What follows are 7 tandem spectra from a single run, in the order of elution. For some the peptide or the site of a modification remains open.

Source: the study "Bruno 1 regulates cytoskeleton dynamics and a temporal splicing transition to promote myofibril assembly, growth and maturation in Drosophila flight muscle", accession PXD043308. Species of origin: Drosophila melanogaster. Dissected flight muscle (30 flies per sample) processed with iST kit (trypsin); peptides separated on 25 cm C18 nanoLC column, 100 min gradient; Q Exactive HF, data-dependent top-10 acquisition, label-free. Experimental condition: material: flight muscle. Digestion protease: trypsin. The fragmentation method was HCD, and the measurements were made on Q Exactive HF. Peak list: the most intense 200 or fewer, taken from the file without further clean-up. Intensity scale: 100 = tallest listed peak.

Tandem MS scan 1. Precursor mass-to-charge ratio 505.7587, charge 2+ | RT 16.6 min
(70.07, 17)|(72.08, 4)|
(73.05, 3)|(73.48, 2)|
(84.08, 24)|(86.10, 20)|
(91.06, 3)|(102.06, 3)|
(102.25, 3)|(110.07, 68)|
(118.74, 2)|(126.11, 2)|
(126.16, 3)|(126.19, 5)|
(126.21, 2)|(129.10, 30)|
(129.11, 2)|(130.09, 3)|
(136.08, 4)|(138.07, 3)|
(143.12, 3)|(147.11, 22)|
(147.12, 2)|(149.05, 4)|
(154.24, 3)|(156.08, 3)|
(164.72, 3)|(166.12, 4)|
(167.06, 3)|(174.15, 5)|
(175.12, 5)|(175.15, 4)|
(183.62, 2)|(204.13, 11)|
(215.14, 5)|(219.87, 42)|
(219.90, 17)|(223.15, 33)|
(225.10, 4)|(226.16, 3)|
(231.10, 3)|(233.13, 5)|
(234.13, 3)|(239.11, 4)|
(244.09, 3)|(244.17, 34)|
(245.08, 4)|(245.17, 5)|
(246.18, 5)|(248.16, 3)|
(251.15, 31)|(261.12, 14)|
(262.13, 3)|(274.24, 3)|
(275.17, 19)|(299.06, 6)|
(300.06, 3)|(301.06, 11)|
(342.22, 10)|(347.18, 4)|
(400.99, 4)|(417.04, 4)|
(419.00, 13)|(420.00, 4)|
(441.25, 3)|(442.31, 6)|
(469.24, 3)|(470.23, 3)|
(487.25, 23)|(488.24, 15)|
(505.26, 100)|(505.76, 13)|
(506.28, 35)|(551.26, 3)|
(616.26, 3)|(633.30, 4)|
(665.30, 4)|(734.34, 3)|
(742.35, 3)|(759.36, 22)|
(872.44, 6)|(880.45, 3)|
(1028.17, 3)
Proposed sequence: HLNGENTPK selected as M+1 (secure)
Theoretical neutral mass: 1008.4989 Da; Intensity explained: 40%; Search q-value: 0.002
Ions assigned: 70.07 (imm(P)); 84.08 (imm(K-NH3)); 86.10 (imm(L/I)); 102.06 (imm(E)); 110.07 (imm(H)); 129.10 (y(1)-H2O); 130.09 (y(1)-NH3); 147.11 (y(1)); 223.15 (a(2)); 226.16 (y(2)-H2O); 244.09 (int(EN)); 244.17 (y(2)); 245.17 (y(2) isotope); 251.15 (b(2)); 347.18 (b(3)-H2O); 551.26 (b(5)); 665.30 (b(6)); 759.36 (y(7)); 872.44 (y(8))

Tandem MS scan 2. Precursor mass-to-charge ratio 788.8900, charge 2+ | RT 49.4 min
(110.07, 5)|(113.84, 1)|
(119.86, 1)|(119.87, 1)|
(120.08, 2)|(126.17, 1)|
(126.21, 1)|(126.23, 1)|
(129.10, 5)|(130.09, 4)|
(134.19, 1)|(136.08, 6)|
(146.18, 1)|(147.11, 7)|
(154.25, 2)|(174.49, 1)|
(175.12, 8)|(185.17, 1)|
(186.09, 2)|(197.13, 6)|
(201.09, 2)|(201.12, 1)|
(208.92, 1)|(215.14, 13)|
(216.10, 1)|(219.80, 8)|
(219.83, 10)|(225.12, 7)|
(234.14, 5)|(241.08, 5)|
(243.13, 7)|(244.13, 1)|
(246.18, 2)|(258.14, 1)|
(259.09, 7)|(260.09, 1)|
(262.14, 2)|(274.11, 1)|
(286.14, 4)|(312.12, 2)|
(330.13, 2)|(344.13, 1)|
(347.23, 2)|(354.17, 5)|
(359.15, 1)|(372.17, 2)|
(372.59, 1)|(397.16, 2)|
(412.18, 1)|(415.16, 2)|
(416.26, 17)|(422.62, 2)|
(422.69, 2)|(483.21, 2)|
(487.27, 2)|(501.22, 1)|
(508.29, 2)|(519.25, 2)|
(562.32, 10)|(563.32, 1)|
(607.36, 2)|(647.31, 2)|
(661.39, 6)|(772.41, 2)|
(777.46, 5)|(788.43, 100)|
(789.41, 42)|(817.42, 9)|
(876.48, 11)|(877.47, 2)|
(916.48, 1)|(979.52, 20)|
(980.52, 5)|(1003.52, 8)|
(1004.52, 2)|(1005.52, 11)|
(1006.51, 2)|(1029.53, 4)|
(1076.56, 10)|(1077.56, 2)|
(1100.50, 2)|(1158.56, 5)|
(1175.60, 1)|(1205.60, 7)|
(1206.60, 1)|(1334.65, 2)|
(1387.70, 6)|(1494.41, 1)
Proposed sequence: Q(deam)LEEAESQVSQLSK (secure)
Theoretical neutral mass: 1575.7628 Da; Intensity explained: 27%; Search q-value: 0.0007
Ions assigned: 129.10 (y(1)-H2O); 130.09 (y(1)-NH3); 147.11 (y(1)); 215.14 (a(2)); 225.12 (b(2)-H2O); 234.14 (y(2)); 243.13 (b(2)); 312.12 (int(EEA-H2O)); 330.13 (int(EEA)); 347.23 (y(3)); 354.17 (b(3)-H2O); 372.17 (b(3)); 483.21 (b(4)-H2O); 501.22 (b(4)); 562.32 (y(5)); 563.32 (y(5) isotope); 661.39 (y(6)); 876.48 (y(8)); 1005.52 (y(9)); 1076.56 (y(10)); 1077.56 (y(10) isotope); 1205.60 (y(11)); 1206.60 (y(11) isotope); 1334.65 (y(12))

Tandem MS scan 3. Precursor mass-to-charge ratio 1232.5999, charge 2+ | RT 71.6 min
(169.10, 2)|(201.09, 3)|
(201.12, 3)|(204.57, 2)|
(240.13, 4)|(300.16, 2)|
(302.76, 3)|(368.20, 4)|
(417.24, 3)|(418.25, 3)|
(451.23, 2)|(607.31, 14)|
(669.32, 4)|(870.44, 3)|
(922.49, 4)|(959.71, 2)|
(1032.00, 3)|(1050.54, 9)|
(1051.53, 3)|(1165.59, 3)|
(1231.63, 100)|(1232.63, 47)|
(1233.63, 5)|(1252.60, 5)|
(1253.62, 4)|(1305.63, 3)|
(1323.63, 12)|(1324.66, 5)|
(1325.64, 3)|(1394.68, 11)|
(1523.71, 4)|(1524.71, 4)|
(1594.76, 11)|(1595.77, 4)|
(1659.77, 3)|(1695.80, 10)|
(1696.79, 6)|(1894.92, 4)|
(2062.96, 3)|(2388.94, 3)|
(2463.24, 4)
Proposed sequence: AEVTPAAQTAEAASDGATTISELMK selected as M+1 (secure)
Theoretical neutral mass: 2462.1846 Da; Intensity explained: 39%; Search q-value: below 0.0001
Ions assigned: 169.10 (int(PA)); 201.09 (b(2)); 201.12 (int(VT)); 240.13 (int(PAA)); 300.16 (b(3)); 607.31 (y(5)); 922.49 (y(8)); 1032.00 (y(21)++); 1050.54 (y(10)); 1051.53 (b(11)-H2O); 1165.59 (y(11)); 1252.60 (y(12)); 1305.63 (y(13)-H2O); 1323.63 (y(13)); 1394.68 (y(14)); 1523.71 (y(15)); 1524.71 (y(15) isotope); 1594.76 (y(16)); 1595.77 (y(16) isotope); 1695.80 (y(17)); 1696.79 (y(17) isotope); 1894.92 (y(19)); 2062.96 (y(21))

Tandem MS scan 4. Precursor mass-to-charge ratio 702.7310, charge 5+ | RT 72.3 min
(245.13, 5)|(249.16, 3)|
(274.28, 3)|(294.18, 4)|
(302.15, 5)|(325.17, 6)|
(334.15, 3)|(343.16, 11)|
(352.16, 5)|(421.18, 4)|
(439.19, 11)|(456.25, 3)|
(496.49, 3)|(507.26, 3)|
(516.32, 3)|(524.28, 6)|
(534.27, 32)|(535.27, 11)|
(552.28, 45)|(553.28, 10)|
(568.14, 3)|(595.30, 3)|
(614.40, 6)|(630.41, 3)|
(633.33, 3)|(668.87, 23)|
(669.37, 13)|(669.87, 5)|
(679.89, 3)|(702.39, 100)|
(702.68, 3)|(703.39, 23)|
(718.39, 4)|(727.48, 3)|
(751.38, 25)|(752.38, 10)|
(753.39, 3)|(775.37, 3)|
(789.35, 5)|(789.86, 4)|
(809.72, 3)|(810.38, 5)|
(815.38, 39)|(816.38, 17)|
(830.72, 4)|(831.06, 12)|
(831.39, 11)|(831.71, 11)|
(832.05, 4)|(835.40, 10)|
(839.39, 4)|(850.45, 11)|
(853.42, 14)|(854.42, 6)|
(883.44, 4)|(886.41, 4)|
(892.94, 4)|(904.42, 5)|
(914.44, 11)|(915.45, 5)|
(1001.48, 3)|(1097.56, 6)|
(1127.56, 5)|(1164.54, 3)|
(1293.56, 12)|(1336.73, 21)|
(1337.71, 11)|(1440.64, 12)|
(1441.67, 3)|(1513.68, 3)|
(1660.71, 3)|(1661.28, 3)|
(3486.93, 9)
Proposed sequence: HVDSLPFGYPFDREINEYEFHVPNM(ox)YFK selected as M+3 (probable); alternatively HVDSLPFGYPFDREIN(deam)EYEFHVPNM(ox)YFK selected as M+2 (outside chance)
Theoretical neutral mass: 3505.6078 Da; Intensity explained: 47%; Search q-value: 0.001
Ions assigned for the leading candidate: 245.13 (int(PF)); 294.18 (y(2)); 302.15 (int(PFG)); 325.17 (b(6)++); 334.15 (b(3)-H2O); 352.16 (b(3)); 421.18 (b(4)-H2O); 439.19 (b(4)); 524.28 (a(5)); 534.27 (b(5)-H2O); 552.28 (b(5)); 553.28 (b(5) isotope); 751.38 (y(6)-CH4SO); 752.38 (y(6)-CH4SO isotope); 753.39 (y(6)-CH4SO 2nd isotope); 815.38 (y(6)); 816.38 (y(6) isotope); 831.06 (y(19)+++); 831.39 (y(19)+++ isotope); 831.71 (y(19)+++ 2nd isotope); 832.05 (y(19)+++ 3rd isotope); 835.40 (b(8)-H2O); 850.45 (y(7)-CH4SO); 853.42 (b(8)); 854.42 (b(8) isotope); 904.42 (y(21)+++); 914.44 (y(7)); 915.45 (y(7) isotope)

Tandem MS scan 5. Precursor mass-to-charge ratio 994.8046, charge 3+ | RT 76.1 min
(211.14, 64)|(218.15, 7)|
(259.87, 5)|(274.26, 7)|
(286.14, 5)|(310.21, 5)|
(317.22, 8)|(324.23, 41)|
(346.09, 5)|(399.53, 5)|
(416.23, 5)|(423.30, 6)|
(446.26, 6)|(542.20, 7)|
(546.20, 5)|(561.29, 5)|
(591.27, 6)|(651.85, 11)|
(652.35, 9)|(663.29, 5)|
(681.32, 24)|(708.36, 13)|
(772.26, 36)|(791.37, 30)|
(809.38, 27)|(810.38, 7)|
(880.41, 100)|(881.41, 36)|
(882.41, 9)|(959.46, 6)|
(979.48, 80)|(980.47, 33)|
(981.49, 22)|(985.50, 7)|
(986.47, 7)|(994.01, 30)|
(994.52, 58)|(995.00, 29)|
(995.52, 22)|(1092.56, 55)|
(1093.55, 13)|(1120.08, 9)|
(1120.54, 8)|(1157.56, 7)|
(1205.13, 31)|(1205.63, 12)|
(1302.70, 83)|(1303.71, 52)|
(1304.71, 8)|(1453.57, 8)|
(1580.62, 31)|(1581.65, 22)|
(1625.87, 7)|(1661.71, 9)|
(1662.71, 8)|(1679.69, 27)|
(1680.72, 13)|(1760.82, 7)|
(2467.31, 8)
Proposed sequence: GAPGSGDGPLPAEEDDDVPLLVGDFDEVAK selected as M+1 (probable)
Theoretical neutral mass: 2980.3826 Da; Intensity explained: 62%; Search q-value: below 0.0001
Ions assigned: 211.14 (int(PL)); 218.15 (y(2)); 310.21 (int(VPL)); 317.22 (y(3)); 324.23 (int(PLL)); 346.09 (int(DDD)); 423.30 (int(VPLL)); 446.26 (y(4)); 561.29 (y(5)); 651.85 (y(12)++); 652.35 (y(12)++ isotope); 708.36 (y(6)); 791.37 (b(10)-H2O); 809.38 (b(10)); 810.38 (b(10) isotope); 880.41 (y(8)); 881.41 (y(8) isotope); 882.41 (y(8) 2nd isotope); 959.46 (b(12)-H2O); 979.48 (y(9)); 1092.56 (y(10)); 1302.70 (y(12)); 1303.71 (y(12) isotope); 1304.71 (y(12) 2nd isotope); 1580.62 (b(17)); 1661.71 (b(18)-H2O); 1662.71 (b(18)-H2O isotope); 1679.69 (b(18))

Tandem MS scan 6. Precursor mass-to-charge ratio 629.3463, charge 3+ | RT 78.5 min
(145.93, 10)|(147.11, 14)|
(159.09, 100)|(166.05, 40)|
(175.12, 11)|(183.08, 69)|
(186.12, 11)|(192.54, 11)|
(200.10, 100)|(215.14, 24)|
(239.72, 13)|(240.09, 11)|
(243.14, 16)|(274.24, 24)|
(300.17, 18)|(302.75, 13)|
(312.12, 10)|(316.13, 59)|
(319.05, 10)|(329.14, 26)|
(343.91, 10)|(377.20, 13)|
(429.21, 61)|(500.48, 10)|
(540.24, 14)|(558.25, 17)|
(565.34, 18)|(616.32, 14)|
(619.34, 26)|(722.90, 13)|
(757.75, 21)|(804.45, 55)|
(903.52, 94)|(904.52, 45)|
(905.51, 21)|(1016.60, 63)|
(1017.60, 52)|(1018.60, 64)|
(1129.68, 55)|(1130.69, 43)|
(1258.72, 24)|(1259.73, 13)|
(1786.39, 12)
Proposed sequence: AQELWELIVK(cam)LETEK (favoured)
Ions assigned: 147.11 (y(1)); 159.09 (imm(W)); 183.08 (b(2)-NH3); 200.10 (b(2)); 215.14 (int(EL-CO)); 243.14 (int(EL)); 300.17 (int(LW)); 312.12 (b(3)-NH3); 316.13 (int(WE)); 329.14 (b(3)); 377.20 (y(3)); 429.21 (int(ELW)); 558.25 (int(ELWE)); 565.34 (y(9)++); 619.34 (y(5)); 722.90 (y(11)++); 804.45 (y(6)); 903.52 (y(7)); 904.52 (y(7) isotope); 905.51 (y(7) 2nd isotope); 1016.60 (y(8)); 1017.60 (y(8) isotope); 1018.60 (y(8) 2nd isotope); 1129.68 (y(9)); 1258.72 (y(10)); 1259.73 (y(10) isotope)

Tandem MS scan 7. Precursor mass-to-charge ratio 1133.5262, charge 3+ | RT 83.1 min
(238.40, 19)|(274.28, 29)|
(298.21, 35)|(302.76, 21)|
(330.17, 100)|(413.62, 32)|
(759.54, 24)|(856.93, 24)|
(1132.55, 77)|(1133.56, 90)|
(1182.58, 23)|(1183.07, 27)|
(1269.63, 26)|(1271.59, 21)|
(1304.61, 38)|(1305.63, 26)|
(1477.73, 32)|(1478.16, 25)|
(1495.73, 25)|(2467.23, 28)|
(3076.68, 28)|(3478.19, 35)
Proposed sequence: SLELSC(cam)VDELNNYFSLQDHASDELDELLK selected as M+2 (uncertain); alternatively SLELSC(cam)VDELNN(deam)YFSLQDHASDELDELLK selected as M+1 (outside chance); alternatively SLELSC(cam)VDELN(deam)NYFSLQDHASDELDELLK selected as M+1 (outside chance)
Ions assigned for the leading candidate: 330.17 (b(3)); 856.93 (y(15)++); 1182.58 (y(20)++); 1183.07 (y(20)++ isotope); 1269.63 (y(11)); 1304.61 (y(22)++)